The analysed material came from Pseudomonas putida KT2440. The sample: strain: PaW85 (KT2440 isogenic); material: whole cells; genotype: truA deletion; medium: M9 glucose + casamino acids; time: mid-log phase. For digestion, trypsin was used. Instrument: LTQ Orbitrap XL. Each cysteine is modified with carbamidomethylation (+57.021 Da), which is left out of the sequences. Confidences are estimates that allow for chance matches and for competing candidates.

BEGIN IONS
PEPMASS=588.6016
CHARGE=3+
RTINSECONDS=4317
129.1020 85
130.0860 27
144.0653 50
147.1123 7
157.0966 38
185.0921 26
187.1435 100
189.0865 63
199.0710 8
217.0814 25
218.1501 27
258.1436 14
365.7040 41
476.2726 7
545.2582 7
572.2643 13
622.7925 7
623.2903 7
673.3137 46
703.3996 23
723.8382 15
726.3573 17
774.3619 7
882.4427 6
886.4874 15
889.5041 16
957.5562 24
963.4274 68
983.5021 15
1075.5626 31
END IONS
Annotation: y1-H2O at 129.10 | y1-NH3 at 130.09 | y1 at 147.11 | a2 at 189.09 | b2-H2O at 199.07 | b2 at 217.08 | int(TGV) at 258.14 | y9++ at 572.26 | y10++ at 622.79 | y10++ isotope at 623.29 | y11++ at 673.31 | y12++ at 723.84 | y5 at 726.36 | y13++ at 774.36 | y7 at 882.44 | y8 at 983.50
Likeliest peptide: DTTTTTCTGVEM[Oxidation]FRK (confidence 99%)
Modified residues: oxidation on M12; Molecular formula: C71H118N20O28S2; Calculated mass: 1762.7866 Da; Precursor mass error: -2.0 ppm; Explained intensity: 44%; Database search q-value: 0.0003; Observed mass: 1762.783 Da; Order not shown by the fragments: D1-T2, G9-V10, E11-R14